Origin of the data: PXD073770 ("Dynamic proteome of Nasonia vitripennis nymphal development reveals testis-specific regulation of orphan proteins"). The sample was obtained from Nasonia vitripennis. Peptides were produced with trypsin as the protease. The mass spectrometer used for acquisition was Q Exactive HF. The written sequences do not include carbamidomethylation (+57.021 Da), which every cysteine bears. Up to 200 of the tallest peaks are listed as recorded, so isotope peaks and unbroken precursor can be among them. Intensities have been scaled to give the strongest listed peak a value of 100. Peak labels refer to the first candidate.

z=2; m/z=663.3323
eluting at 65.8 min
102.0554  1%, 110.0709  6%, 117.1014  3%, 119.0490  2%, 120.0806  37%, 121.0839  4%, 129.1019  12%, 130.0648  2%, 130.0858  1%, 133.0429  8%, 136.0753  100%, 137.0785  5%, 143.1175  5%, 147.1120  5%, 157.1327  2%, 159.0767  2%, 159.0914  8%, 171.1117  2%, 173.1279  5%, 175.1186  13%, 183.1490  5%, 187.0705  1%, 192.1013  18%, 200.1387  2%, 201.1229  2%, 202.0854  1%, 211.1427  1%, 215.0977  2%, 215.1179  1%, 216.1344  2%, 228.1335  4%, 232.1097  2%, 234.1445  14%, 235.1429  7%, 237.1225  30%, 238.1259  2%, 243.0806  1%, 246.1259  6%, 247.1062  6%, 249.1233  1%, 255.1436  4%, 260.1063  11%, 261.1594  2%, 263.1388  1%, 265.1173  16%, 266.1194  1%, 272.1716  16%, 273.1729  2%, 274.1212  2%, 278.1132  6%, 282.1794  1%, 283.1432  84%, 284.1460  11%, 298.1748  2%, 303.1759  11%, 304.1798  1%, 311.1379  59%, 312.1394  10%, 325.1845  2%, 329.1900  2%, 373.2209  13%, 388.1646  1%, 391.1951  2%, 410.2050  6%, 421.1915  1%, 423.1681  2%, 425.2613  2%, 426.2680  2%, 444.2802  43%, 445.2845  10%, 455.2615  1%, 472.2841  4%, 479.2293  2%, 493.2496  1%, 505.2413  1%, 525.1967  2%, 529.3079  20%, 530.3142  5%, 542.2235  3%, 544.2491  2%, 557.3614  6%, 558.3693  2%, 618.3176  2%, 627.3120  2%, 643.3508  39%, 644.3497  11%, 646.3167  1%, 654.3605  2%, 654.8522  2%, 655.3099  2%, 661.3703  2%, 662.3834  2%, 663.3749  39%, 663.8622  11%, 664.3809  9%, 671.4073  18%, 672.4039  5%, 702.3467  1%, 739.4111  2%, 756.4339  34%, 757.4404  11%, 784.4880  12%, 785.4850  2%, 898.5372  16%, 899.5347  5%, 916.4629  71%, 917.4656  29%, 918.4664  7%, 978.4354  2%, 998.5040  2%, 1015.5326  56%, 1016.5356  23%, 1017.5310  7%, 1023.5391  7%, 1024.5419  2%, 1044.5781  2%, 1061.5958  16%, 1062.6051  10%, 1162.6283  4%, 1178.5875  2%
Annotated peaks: 120.0806 imm(F); 121.0839 imm(F) 13C; 133.0429 imm(C(cam)); 136.0753 imm(Y); 137.0785 imm(Y) 13C; 173.1279 internal VT-CO; 175.1186 y(1); 200.1387 internal LN-CO; 201.1229 internal VT; 228.1335 internal LN; 232.1097 internal VC-CO; 235.1429 internal YV-CO; 246.1259 internal CL-CO; 255.1436 y(2)-NH3; 260.1063 internal VC; 263.1388 internal YV; 272.1716 y(2); 273.1729 y(2) 13C; 274.1212 internal CL; 283.1432 a(2); 284.1460 a(2) 13C; 298.1748 internal VTP; 311.1379 b(2); 312.1394 b(2) 13C; 373.2209 y(3); 388.1646 internal CLN; 410.2050 b(3); 423.1681 internal YVC; 455.2615 y(4)-NH3; 472.2841 y(4); 529.3079 y(5); 530.3142 y(5) 13C; 643.3508 y(6); 644.3497 y(6) 13C; 739.4111 y(7)-NH3; 756.4339 y(7); 757.4404 y(7) 13C; 916.4629 y(8); 917.4656 y(8) 13C; 918.4664 y(8) 13C2; 998.5040 y(9)-NH3; 1015.5326 y(9); 1016.5356 y(9) 13C; 1017.5310 y(9) 13C2; 1178.5875 y(10)
Candidates, best first: {"FYVCLNGVTPR": 0.90}
Modified residues: only the fixed ones
Chemical formula: C60H92N16O16S
Mass error: -7.3 ppm
Taxon: Nasonia vitripennis
Precursor neutral mass: 1324.650 Da
Order not shown by the fragments: none